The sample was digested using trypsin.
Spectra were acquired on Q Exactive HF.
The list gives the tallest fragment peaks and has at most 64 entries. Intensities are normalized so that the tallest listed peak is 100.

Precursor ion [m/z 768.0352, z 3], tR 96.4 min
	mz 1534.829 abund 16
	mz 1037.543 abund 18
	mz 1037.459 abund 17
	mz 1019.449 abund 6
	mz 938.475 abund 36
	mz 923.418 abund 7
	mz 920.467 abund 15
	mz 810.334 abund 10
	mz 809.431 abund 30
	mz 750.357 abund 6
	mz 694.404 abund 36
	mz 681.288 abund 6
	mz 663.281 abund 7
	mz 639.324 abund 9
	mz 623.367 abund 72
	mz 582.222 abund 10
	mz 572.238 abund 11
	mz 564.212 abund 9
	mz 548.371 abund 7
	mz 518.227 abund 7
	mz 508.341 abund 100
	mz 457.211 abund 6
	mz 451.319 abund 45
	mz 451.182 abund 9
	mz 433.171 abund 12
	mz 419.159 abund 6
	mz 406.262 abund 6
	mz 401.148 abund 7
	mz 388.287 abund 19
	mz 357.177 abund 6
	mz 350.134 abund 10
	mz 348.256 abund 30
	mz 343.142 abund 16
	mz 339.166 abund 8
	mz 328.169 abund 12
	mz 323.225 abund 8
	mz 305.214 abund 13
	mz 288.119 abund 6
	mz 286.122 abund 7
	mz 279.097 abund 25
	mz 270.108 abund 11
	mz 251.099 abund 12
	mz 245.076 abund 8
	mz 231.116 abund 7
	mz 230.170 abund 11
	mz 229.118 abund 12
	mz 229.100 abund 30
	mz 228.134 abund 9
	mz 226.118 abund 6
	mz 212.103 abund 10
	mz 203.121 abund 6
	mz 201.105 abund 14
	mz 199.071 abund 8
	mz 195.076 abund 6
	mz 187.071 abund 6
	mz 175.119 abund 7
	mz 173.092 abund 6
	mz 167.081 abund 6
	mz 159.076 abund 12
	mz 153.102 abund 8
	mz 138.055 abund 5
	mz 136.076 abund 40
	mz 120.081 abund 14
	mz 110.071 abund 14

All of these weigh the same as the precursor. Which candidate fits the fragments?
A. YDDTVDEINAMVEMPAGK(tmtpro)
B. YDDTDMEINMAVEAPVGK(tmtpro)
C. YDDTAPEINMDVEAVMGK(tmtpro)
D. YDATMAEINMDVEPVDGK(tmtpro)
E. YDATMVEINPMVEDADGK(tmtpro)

YDATMVEINPMVEDADGK(tmtpro), option E.

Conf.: 99%
Peak assignments: {"y2": 508.341, "y3": 623.367, "y1": 451.319, "imm. Y": 136.076, "y6": 938.475, "y4": 694.404, "internal PM": 229.100, "y5": 809.431, "b2": 279.097, "y7": 1037.543, "b9": 1037.459, "internal NPM": 343.142, "y6-H2O": 920.467, "internal PM-CO": 201.105, "tag ion": 305.214, "internal DA-CO": 159.076, "b4-H2O": 433.171, "internal VE": 229.118, "internal PMV": 328.169, "internal DAT-H2O": 270.108, "internal PMVED": 572.238, "internal NP": 212.103, "b7": 810.334, "b5": 582.222, "b3": 350.134, "b4": 451.182, "b5-H2O": 564.212, "internal IN": 228.134, "internal ED": 245.076, "internal EIN-H2O": 339.166, "b8": 923.418, "b6-H2O": 663.281, "internal MV": 231.116, "internal AT": 173.092, "internal DA": 187.071, "internal MV-CO": 203.121, "internal EIN": 357.177, "internal DAT": 288.119, "internal PMVE": 457.211, "b9-H2O": 1019.449, "b6": 681.288, "internal DATM": 419.159}